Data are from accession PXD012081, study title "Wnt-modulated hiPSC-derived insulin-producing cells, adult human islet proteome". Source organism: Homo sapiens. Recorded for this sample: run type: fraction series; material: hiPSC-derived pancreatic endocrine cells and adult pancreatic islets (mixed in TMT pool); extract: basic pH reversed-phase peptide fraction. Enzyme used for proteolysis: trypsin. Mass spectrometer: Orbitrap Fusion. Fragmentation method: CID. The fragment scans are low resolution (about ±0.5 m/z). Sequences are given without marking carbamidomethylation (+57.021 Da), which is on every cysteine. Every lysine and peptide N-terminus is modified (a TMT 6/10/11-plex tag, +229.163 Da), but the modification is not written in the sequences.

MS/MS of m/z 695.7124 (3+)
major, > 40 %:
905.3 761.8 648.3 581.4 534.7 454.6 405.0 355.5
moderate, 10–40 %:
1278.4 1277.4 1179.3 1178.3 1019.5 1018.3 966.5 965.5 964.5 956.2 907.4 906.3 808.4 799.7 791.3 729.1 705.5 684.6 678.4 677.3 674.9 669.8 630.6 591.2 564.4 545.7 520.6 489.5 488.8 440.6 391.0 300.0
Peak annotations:
564.4: y4
677.3: y5 +I
791.3: y6 +N
905.3: y7 +N
1018.3: y8 +I
1178.3: y9 +C
1277.4: y10 +V
355.5: b4 2+
808.4: b5 +V
405.0: b5 2+
454.6: b6 2+ +V
534.7: b7 2+ +C
591.2: b8 2+ +I
648.3: b9 2+ +N
761.8: b11 2+ +NI
956.2: b14 2+ +NFQ
906.3: y7 isotope
1179.3: y9 isotope
1278.4: y10 isotope
Proposed peptide: LTHQVVCINNINFQR
Reliability: 99%
Modified residues: only the fixed ones | Calculated mass: 2084.1152 Da | Share of listed intensity explained: 60% | Protein match: Transcription initiation factor TFIID subunit 2 (TAF2, Q6P1X5) | Protein positions: 28-42 | Precursor neutral mass: 2084.115 Da | Order not fixed by the main ion series: L1-Q4, N12-Q14